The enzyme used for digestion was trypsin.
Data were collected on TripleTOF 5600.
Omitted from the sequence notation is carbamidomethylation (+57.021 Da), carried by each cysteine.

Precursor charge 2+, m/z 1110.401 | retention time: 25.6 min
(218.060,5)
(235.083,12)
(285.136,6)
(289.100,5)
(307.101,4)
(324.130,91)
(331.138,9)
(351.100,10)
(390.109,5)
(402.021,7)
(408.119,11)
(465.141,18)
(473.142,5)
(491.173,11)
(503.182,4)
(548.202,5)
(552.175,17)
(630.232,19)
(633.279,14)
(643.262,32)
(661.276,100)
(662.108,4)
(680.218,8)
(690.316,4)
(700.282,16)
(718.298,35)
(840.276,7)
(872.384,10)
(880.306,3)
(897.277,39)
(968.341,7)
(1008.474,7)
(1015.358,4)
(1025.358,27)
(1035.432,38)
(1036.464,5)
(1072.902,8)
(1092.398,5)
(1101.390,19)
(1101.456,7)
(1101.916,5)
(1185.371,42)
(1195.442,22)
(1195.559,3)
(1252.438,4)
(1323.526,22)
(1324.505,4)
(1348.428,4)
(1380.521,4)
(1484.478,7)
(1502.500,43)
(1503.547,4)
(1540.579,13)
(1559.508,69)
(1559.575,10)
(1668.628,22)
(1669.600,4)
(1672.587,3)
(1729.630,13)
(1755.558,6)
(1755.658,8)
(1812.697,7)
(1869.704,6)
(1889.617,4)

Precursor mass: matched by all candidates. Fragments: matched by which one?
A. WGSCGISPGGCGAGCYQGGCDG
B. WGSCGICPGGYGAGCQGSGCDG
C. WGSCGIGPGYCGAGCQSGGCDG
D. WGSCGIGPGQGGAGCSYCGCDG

WGSCGIGPGYCGAGCQSGGCDG, option C.

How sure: high
Fragment annotation: 218.060 CG internal, 331.138 b3, 351.100 y3, 390.109 y4-H2O, 408.119 y4, 465.141 y5, 491.173 b4, 548.202 b5, 552.175 y6, 633.279 a6, 643.262 b6-H2O, 661.276 b6, 680.218 y7, 700.282 b7-H2O, 718.298 b7, 840.276 y8, 872.384 b9, 897.277 y9, 1025.358 y11, 1035.432 b10, 1101.390 p-H2O++, 1185.371 y12, 1323.526 b13, 1348.428 y13, 1380.521 b14, 1484.478 y15-H2O, 1502.500 y15, 1540.579 b15, 1559.508 y16, 1668.628 b16, 1672.587 y17, 1729.630 y18, 1755.658 b17, 1812.697 b18, 1869.704 b19